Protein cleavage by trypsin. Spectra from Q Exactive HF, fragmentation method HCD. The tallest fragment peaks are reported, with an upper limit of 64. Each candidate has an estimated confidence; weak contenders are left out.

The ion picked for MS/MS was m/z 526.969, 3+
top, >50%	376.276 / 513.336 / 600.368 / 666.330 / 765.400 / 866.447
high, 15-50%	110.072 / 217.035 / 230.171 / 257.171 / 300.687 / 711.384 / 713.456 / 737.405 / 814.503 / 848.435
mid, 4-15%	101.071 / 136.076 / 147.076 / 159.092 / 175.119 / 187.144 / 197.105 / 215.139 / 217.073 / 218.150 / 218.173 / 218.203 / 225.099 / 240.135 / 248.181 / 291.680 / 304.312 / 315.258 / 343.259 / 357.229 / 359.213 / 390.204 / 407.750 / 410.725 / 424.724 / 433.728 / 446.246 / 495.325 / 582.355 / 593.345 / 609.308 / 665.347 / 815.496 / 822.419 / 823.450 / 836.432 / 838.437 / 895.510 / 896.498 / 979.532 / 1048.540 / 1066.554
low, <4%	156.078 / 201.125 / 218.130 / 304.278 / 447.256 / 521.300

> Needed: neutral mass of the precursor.
With 1.00728 as the proton mass, (m/z − 1.00728) × 3 = 1577.885 Da.

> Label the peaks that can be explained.
  376.28 y1
  513.34 y2
  257.17 y2 2+
  600.37 y3
  300.69 y3 2+
  713.46 y4
  357.23 y4 2+
  814.50 y5
  407.75 y5 2+
  359.21 b1
  446.25 b2
  609.31 b3
  666.33 b4
  765.40 b5
  866.45 b6
  979.53 b7
  1066.55 b8
  495.33 y2-H2O
  582.36 y3-H2O
  291.68 y3-H2O 2+
  848.44 b6-H2O
  737.41 a5
  187.14 internal TL-CO
  197.11 internal SH-CO
  201.13 internal VT
  215.14 internal TL
  225.10 internal SH
  110.07 immonium H
  136.08 immonium Y
  230.17 whole tag

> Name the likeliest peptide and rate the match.
(tmt)-ESYGVTLSHK(tmt)
Assignment confidence: high